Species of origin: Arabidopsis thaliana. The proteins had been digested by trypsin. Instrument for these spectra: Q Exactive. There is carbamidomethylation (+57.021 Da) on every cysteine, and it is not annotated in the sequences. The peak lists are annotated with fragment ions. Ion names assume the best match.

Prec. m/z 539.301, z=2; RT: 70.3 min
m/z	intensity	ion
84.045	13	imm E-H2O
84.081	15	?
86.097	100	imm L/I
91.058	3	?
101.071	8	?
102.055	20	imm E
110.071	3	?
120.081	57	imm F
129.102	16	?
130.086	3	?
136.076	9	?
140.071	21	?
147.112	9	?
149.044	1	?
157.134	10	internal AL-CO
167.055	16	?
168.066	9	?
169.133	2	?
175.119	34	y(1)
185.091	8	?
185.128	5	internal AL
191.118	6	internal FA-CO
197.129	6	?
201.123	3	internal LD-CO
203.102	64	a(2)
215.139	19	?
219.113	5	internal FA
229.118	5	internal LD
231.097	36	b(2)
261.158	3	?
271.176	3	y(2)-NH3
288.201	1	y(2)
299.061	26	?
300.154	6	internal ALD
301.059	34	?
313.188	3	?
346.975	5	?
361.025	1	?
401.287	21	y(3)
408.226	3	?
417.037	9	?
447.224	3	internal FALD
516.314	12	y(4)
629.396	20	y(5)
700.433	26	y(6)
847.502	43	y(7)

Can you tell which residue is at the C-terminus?
That is arginine (R).

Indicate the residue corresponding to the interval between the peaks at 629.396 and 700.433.
Measured gap 71.037 versus residue mass 71.037: a match to alanine (A).

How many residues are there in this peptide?
Peptide length = 9 residues.

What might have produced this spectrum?
TEFALDLIR - 0.99

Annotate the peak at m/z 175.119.
The ion y(1) gives the peak at m/z 175.119; it corresponds to the last residue (R), charge 1+.

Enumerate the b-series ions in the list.
b2.

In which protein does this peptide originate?
ABC transporter G family member 1 (ABCG1, O80946), residues 339 to 347 (not unique: other genes encoding it, 9).